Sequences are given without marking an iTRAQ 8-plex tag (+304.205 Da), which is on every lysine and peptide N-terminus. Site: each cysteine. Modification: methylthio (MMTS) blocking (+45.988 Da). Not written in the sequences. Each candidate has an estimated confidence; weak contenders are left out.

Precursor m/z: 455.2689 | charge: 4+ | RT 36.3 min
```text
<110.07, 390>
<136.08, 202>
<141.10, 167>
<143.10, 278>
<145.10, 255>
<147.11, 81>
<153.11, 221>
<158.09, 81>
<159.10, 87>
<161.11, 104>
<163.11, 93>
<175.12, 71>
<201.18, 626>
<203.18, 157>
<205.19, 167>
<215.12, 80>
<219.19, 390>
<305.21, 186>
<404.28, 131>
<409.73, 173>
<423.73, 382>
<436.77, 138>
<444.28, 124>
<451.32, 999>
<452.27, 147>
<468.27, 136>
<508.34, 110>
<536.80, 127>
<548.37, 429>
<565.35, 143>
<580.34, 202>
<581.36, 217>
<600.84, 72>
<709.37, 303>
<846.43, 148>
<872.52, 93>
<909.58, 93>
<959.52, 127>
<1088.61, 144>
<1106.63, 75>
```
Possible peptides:
1. RPVGASFSFGGK, high
PTMs: only the fixed ones
Calculated monoisotopic mass: 1817.0409 Da
Mass error: +3.1 ppm
Matched intensity: 23%
Bonds covered: 5 of 11
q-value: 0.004
From protein: Protein transport protein Sec31A (SEC31A, O94979)
Taxon: Homo sapiens
Peak labels: 451.32 y(1); 508.34 y(2); 565.35 y(3); 872.52 b(6); 436.77 b(6)++; 1106.63 b(8); 1088.61 b(8)-H2O; 305.21 cleaved tag

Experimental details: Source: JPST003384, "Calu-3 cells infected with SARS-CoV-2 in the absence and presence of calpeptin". The sample under study is from Homo sapiens. Peptides were generated by digestion with trypsin. Data acquired on TripleTOF 5600.